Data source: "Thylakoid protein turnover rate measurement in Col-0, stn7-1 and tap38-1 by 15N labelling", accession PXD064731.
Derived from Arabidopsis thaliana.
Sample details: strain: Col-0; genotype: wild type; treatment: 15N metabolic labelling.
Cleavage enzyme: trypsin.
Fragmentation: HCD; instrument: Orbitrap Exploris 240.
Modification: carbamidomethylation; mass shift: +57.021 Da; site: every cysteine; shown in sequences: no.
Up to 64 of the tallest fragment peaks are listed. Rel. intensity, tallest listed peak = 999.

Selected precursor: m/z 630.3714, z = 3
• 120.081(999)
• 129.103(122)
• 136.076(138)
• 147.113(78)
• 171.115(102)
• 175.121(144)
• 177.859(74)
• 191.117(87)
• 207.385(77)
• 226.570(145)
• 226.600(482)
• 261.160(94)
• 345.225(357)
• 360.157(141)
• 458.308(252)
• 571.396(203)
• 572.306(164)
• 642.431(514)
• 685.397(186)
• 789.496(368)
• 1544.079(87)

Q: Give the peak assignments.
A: 175.12 -> y1, 345.23 -> y3, 458.31 -> y4, 571.40 -> y5, 642.43 -> y6, 789.50 -> y7, 360.16 -> b3, 572.31 -> b5, 685.40 -> b6, 171.12 -> internal LG, 261.16 -> internal FI, 120.08 -> imm F

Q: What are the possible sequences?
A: DPFIVLTSNLFAILGLR
ID confidence: 0.99
Next best: none close

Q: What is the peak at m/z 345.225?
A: You are looking at y3 at m/z 345.225, which corresponds to the last 3 residues (GLR), charge 1+.